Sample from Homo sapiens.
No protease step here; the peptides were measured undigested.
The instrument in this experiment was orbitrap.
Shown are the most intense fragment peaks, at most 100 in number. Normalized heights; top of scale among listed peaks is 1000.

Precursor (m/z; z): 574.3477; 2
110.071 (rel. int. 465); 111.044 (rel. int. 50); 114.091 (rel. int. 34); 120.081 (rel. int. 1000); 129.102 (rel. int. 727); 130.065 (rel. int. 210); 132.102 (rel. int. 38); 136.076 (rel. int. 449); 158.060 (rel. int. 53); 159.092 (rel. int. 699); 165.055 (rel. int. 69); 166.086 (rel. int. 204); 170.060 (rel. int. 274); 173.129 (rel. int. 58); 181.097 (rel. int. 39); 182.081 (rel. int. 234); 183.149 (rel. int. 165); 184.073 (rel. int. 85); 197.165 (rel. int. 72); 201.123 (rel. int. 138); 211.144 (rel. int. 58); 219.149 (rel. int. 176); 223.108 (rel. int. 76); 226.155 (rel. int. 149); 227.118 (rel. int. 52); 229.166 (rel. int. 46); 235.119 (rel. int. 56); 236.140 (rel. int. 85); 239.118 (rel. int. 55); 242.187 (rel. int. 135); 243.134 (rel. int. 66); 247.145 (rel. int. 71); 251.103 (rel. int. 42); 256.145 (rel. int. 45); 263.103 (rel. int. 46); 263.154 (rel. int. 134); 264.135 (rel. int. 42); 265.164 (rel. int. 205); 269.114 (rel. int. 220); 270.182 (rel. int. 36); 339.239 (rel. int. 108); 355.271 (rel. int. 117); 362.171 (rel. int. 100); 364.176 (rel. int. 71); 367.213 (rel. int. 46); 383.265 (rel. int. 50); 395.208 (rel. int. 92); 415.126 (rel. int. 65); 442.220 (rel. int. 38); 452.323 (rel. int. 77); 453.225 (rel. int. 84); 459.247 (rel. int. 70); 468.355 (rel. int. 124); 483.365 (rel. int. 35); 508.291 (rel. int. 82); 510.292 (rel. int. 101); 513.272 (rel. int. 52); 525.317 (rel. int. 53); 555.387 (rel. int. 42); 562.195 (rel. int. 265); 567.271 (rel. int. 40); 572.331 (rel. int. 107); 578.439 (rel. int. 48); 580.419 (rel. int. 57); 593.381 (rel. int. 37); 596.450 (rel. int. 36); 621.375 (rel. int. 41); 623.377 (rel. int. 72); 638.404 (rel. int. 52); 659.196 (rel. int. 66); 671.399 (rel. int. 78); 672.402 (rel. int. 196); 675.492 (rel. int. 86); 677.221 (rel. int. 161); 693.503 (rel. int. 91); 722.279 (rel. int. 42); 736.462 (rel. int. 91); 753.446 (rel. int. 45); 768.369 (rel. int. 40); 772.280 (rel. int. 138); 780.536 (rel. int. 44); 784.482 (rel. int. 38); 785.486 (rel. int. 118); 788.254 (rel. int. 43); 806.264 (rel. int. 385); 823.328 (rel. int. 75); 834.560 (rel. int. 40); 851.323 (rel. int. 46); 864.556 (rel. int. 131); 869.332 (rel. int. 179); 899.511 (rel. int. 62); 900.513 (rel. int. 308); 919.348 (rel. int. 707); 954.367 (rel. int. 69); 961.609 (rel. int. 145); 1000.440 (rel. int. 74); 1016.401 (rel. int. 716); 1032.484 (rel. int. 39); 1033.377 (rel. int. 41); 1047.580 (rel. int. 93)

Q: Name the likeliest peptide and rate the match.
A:
#1 WPKILKISY (prob. 99%)

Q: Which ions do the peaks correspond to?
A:
136.076	imm Y
159.092	imm W
182.081	y1
251.103	y2-18
256.145	a2
269.114	y2
395.208	b3-17
508.291	b4-17
510.292	y4
525.317	b4
621.375	b5-17
623.377	y5
638.404	b5
736.462	y6
864.556	y7
961.609	y8
Probable co-eluting peptide: VFDIVIHRF (2+, m/z 573.33): y1 166.086, b2 247.145, b3 362.171, y3 459.247, y4 572.331, y5 671.399, y6 784.482, y7 899.511